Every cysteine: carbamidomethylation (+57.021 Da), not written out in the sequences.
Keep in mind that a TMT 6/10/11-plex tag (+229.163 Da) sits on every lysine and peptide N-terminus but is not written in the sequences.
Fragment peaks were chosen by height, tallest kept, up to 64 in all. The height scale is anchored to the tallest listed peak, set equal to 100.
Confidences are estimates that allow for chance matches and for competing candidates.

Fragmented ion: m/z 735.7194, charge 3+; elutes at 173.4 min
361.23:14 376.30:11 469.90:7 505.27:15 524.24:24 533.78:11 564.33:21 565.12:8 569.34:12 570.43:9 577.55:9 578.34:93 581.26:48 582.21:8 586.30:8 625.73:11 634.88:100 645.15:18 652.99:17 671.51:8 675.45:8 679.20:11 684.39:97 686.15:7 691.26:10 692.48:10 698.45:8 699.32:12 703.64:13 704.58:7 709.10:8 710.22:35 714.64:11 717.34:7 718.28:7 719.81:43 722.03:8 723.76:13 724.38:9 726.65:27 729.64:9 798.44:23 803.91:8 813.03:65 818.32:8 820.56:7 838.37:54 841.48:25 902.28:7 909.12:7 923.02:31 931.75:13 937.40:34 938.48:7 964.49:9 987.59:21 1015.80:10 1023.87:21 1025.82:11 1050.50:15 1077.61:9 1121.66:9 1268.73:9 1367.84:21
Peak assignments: 361.23 [y3], 524.24 [y4], 564.33 [y5-17], 578.34 [b9^2+], 581.26 [y5], 582.21 [y5 13C], 586.30 [b3], 625.73 [y11^2+ or b10-18^2+], 634.88 [b10^2+], 675.45 [b11-18^2+], 684.39 [b11^2+], 699.32 [b4], 710.22 [y6], 798.44 [b5], 803.91 [b13-18^2+], 813.03 [b13^2+], 838.37 [y7], 841.48 [b14^2+], 923.02 [b15^2+], 937.40 [y8], 987.59 [b16^2+], 1050.50 [y9], 1121.66 [y10], 1268.73 [b10], 1367.84 [b11]
Proposed peptide: CPVLVGTQALVQEGYEGR (0.99)
Bond coverage: 12 of 17; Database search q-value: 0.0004; Source protein: Polymeric immunoglobulin receptor (Pigr, P15083); Order taken from the database: C1-V3, G6-Q8, G17-R18

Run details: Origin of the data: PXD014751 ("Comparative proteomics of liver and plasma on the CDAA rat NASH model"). Origin (species): Rattus norvegicus. The sample: strain: Han Wistar (RjHan:WI); time: 12 weeks on diet; diet: CDAA and CSAA animals mixed in one TMT plex. The proteins had been digested by trypsin. Mass spectrometer: Orbitrap Fusion Lumos. Fragmentation method: CID. Fragment m/z values are accurate only to about 0.5.